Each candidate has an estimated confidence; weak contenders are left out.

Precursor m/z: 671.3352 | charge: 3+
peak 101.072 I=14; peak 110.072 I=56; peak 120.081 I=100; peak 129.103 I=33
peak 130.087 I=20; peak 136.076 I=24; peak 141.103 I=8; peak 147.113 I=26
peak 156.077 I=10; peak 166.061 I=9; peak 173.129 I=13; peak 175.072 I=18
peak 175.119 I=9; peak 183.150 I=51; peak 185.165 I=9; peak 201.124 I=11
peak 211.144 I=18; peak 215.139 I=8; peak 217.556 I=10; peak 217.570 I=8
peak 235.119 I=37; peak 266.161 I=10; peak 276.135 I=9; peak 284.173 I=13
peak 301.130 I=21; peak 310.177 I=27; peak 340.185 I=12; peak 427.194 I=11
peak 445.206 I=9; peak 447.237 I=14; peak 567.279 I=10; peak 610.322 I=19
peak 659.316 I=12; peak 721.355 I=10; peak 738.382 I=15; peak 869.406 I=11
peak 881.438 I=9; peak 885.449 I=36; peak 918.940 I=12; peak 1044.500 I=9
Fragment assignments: {"y1+": 147.113, "y2+": 310.177, "y5+": 610.322, "y6+": 738.382, "y7+": 885.449, "b3+": 445.206, "y1-H2O+": 129.103, "y1-NH3+": 130.087, "y6-NH3+": 721.355, "b3-H2O+": 427.194, "a2+": 175.072, "TV-CO internal": 173.129, "TV internal": 201.124, "PH internal": 235.119, "FQ internal": 276.135, "Q immonium": 101.072, "H immonium": 110.072, "F immonium": 120.081, "Y immonium": 136.076}
First choice: DSK[GG]PHFTTVFQNSVYK 0.90
Modifications: a diglycine remnant of ubiquitin on K3
Calculated monoisotopic mass: 2010.9799 Da
Precursor mass error: +1.9 ppm
Intensity explained: 64%
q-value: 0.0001
Taxon: Homo sapiens

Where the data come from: The sample was sourced from Homo sapiens. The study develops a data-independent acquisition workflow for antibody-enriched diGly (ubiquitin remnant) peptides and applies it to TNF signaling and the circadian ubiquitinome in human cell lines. Protease for the digest: trypsin. Data were collected with HCD fragmentation on Q Exactive.